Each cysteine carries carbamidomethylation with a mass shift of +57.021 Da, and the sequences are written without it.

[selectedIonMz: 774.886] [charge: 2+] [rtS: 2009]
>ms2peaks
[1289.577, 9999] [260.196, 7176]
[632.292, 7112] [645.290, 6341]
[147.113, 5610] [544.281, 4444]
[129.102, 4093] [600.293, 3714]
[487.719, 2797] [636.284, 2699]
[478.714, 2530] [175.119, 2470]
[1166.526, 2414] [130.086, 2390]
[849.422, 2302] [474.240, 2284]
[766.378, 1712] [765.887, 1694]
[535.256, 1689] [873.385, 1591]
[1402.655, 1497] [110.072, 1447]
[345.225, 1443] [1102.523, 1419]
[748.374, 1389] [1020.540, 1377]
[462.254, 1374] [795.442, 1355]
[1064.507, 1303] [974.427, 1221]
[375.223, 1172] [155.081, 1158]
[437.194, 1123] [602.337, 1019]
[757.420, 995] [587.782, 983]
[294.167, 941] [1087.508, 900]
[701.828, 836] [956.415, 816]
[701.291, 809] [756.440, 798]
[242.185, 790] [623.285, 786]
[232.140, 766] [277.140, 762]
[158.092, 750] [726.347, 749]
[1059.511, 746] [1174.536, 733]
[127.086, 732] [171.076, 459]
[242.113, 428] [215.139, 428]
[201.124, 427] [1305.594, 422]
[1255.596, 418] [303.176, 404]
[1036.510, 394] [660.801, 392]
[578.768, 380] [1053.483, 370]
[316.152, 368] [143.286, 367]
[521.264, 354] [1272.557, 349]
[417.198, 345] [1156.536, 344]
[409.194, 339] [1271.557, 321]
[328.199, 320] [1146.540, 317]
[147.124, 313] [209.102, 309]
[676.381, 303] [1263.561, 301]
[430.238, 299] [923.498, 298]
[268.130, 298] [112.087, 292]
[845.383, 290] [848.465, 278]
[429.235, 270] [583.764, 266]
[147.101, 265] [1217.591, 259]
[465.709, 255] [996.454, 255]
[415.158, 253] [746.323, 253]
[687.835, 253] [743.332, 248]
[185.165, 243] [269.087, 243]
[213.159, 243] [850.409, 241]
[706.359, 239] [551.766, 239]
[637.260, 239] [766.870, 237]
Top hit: HRDYETATLSDIK
P(correct): 0.99
Elemental formula: C66H105N19O24
Theoretical neutral mass: 1547.7580 Da
Cleavages seen: 10 of 12
Protein match: Alpha-actinin-4 (ACTN4, O43707)
Location: 438-450
Measured neutral mass: 1547.757 Da
Peak labels: immonium H = 110.072, immonium R-17 = 112.087, y1-18 = 129.102, y1-17 = 130.086, y1 = 147.113, int(LS) = 201.124, int(TL) = 215.139, y2-18 = 242.185, y2 = 260.196, b2-17 = 277.140, b2 = 294.167, int(LSD) = 316.152, y3 = 375.223, b3 = 409.194, int(TLSD) = 417.198, int(LSDI) = 429.235, b7^2+ = 437.194, y4 = 462.254, b8-18^2+ = 478.714, b8^2+ = 487.719, b9-18^2+ = 535.256, b10-18^2+ = 578.768, b10^2+ = 587.782, b11-18^2+ = 636.284, b11^2+ = 645.290, y6 = 676.381, b5 = 701.291, b12^2+ = 701.828, y12^2+ = 706.359, prec-18^2+ = 765.887, prec-17^2+ = 766.378, a7 = 845.383, y8 = 848.465, b7 = 873.385, b8-18 = 956.415, b8 = 974.427, a9 = 1059.511, b9 = 1087.508, b10-18 = 1156.536, b10 = 1174.536, y11 = 1255.596, b11-18 = 1271.557, b11-17 = 1272.557, b11 = 1289.577, b12 = 1402.655

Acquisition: Derived from Homo sapiens. Label-free proteomic comparison of the two craniopharyngioma subtypes, adamantinomatous (ACP) and papillary (PCP), using frozen tumor tissue. Six ACP and six PCP tumors were each analysed by single-run LC-MS/MS to find subtype-associated protein changes. Conditions of this sample: material: tumor tissue; clinical group: papillary craniopharyngioma. Proteolysis was carried out with trypsin. Acquired on Q Exactive Plus with HCD.